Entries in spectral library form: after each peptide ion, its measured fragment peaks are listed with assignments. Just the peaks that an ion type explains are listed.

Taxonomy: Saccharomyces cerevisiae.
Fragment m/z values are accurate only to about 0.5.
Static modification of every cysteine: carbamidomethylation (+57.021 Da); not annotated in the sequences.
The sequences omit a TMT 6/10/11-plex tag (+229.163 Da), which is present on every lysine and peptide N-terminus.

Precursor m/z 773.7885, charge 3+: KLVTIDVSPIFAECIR
[400.51 119] "b3^2+"
[451.23 133] "b4^2+"
[503.54 53] "y8^2+"
[507.70 94] "b5^2+"
[565.26 1000] "b6^2+"
[614.82 382] "b7^2+"
[648.21 44] "y5"
[658.39 496] "b8^2+"
[795.41 87] "y6"
[1005.45 154] "y8"
[1092.48 79] "y9"
[1191.59 42] "y10"
Certainty: firm